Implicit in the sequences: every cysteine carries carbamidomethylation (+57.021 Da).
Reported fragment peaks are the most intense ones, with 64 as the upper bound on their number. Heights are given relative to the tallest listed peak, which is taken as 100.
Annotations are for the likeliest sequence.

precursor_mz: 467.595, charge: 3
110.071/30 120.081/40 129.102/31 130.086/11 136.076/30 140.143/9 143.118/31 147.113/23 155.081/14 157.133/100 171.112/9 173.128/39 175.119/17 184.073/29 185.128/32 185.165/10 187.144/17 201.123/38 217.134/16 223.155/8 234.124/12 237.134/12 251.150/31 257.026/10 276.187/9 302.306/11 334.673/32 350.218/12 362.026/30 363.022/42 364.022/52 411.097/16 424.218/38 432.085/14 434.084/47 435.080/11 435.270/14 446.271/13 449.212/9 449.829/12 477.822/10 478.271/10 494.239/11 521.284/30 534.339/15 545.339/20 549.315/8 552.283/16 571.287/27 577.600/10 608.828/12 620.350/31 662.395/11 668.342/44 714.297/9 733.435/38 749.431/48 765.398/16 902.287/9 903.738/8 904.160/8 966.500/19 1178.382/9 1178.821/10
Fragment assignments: y1 +K at 147.113, y4 +GGY at 424.218, y5 +F at 571.287, y6 +P at 668.342, y6++ at 334.673, y9 +VQA at 966.500, y10++ +H at 552.283, y11++ +L at 608.828, b2 +AL at 185.128, b4 +LH at 435.270, b5 +V at 534.339, b6 +Q at 662.395, b7 +A at 733.435, y1-H2O at 129.102, y1-NH3 at 130.086, a2 at 157.133, int(LHV) at 350.218, Imm-H at 110.071, Imm-F at 120.081, Imm-Y at 136.076
Plausible peptides:
* ALLHVQAPFGGYK | 99%
Molecular formula: C67H101N17O16 | Bonds covered: 9 of 12 | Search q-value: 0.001 | From protein: Nad-aldehyde dehydrogenase (A0A0F7SIW8) | Location: 459-471 | Taxon: Phaffia rhodozyma | Termini: one end was not made by the enzyme | Order not shown by the fragments: A1-L2, G10-Y12

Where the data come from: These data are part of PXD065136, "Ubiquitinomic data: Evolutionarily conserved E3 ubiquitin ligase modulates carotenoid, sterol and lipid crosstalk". Taxonomy: Phaffia rhodozyma. The sample: strain: CBS 6938; genotype: wild type; material: cells; time: 12 h culture; extract: K-ε-GG ubiquitin remnant peptide enrichment. The digesting enzyme was trypsin. Instrument and fragmentation method: Q Exactive HF-X, HCD.